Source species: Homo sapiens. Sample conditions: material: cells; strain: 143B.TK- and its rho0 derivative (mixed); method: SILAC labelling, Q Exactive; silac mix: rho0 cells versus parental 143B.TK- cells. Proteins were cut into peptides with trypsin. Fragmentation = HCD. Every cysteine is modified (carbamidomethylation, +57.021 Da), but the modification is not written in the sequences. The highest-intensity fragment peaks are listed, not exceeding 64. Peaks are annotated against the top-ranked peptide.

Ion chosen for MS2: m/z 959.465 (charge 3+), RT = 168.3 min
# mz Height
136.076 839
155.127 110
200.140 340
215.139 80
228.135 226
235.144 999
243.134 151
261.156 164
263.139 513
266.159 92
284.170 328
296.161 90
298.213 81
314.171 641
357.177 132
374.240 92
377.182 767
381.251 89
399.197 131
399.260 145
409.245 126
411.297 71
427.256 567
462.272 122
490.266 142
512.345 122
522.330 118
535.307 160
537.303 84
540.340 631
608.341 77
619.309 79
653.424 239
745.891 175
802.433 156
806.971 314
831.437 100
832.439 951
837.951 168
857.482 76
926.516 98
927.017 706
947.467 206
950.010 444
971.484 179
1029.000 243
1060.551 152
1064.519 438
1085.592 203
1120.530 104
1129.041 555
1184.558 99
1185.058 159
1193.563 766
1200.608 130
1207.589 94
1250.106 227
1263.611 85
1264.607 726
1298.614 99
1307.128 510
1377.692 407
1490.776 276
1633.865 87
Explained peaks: 261.16 -> y(2), 374.24 -> y(3), 537.30 -> y(4), 608.34 -> y(5), 971.48 -> y(16)(2+), 1029.00 -> y(17)(2+), 1064.52 -> y(18)(2+), 1129.04 -> y(19)(2+), 1193.56 -> y(20)(2+), 1250.11 -> y(21)(2+), 1307.13 -> y(22)(2+), 263.14 -> b(2), 377.18 -> b(3), 490.27 -> b(4), 619.31 -> b(5), 296.16 -> y(5)-NH3(2+), 1120.53 -> y(19)-NH3(2+), 1184.56 -> y(20)-H2O(2+), 1185.06 -> y(20)-NH3(2+), 1298.61 -> y(22)-NH3(2+), 235.14 -> a(2), 462.27 -> a(4), 200.14 -> int NL-CO, 215.14 -> int TL, 228.14 -> int NL, 243.13 -> int LE, 314.17 -> int EIA, 357.18 -> int NLE, 136.08 -> immonium Y
First choice: YVNLEEADNQTLDSYRNEIAYLNK with an M+1 precursor (prob. 90%)
Mods: none | Elemental formula: C125H191N33O45 | Theoretical neutral mass: 2874.3672 Da | Bonds covered: 11 of 23 | Protein: Dual specificity protein kinase TTK (TTK, P33981) | Species: Homo sapiens | Precursor neutral mass: 2875.373 Da (M+1 peak)